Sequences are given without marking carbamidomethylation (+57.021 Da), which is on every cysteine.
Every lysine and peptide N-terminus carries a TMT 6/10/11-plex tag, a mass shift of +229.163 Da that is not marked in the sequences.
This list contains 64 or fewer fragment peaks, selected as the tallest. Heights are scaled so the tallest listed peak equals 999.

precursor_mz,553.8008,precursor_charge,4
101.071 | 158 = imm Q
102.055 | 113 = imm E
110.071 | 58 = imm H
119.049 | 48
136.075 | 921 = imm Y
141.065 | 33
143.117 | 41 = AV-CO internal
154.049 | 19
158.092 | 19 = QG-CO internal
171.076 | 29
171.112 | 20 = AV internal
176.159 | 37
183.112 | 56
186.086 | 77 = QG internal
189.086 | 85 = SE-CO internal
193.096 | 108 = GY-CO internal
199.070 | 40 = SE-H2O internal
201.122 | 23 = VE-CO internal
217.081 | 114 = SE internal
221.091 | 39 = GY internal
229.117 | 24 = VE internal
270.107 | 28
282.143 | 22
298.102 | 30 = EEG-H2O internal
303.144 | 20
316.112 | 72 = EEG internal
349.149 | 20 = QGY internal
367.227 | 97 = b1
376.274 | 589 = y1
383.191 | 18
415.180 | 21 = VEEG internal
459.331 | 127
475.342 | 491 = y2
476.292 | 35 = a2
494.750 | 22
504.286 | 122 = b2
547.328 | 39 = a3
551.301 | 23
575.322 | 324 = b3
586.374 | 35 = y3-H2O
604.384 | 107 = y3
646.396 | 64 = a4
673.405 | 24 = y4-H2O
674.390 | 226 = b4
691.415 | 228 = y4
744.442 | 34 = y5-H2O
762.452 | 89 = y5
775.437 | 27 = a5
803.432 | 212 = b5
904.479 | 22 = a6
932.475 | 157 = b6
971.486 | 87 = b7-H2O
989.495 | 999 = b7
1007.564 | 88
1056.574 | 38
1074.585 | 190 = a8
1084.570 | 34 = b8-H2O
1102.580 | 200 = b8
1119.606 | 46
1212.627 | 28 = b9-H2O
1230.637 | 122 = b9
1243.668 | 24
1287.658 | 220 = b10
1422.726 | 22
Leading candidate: HHAVEEGIQGYASEVK
Match confidence: 99%
Molecular formula: C92[13C]8H156N24[15N]2O30
Theoretical neutral mass: 2211.1690 Da
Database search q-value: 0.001
Species: Nematostella vectensis
Order not fixed by the main ion series: none

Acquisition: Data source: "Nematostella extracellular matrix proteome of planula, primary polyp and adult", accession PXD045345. The sample is from Nematostella vectensis. Conditions of this sample: material: decellularized mesoglea (extracellular matrix). The sample was digested using trypsin. Spectrometer: Q Exactive.